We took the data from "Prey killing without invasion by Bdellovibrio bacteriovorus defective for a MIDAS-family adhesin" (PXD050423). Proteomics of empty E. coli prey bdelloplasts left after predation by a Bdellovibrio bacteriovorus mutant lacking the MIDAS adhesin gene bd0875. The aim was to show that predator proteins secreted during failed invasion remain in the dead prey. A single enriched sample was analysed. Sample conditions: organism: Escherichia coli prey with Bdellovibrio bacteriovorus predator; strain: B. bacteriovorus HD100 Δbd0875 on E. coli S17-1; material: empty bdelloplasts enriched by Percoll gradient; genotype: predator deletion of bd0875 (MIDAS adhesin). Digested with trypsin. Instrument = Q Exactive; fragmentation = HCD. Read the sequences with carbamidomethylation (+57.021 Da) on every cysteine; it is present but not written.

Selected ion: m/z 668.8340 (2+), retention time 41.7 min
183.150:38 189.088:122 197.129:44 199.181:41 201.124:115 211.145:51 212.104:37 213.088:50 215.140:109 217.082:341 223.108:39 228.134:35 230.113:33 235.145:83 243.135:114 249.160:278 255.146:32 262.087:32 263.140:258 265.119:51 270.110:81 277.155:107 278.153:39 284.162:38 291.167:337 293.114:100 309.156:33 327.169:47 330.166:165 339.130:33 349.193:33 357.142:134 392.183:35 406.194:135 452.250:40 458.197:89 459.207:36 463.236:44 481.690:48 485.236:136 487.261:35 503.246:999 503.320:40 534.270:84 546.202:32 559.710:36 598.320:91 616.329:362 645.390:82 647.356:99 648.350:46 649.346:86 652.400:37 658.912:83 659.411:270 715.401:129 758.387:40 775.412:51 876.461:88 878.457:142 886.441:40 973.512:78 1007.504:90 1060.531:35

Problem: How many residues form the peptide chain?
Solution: It contains 12 residues.

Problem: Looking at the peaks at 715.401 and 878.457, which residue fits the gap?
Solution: The gap is 163.056, which matches tyrosine (Y), residue mass 163.063.

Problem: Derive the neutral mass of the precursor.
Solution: The expression (m/z − 1.00728) × 2 evaluates to 1335.653 Da.

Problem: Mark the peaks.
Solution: 183.150: internal-LP-CO; 189.088: a2+; 211.145: internal-LP; 213.088: internal-PD; 215.140: internal-LE-CO; 217.082: b2+; 235.145: internal-YV-CO; 243.135: internal-LE; 263.140: internal-YV; 265.119: internal-EY-CO; 270.110: internal-PDG; 291.167: y3+; 293.114: internal-EY; 330.166: b3+; 349.193: y7-H2O++; 357.142: internal-PDGS; 392.183: internal-EYV; 406.194: y4+; 459.207: b4+; 485.236: y5-H2O+; 503.246: y5+; 598.320: y6-H2O+; 616.329: y6+; 715.401: y7+; 878.457: y8+; 1007.504: y9+

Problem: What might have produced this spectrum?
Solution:
* TDLEYVLPDGSK [99%]
Likely also present: IYSPTQLANAMK (2+, m/z 668.86): 277.155: b2+; 278.153: y2+; 463.236: y4+; 534.270: y5+; 647.356: y6+; 775.412: y7+; 876.461: y8+; 973.512: y9+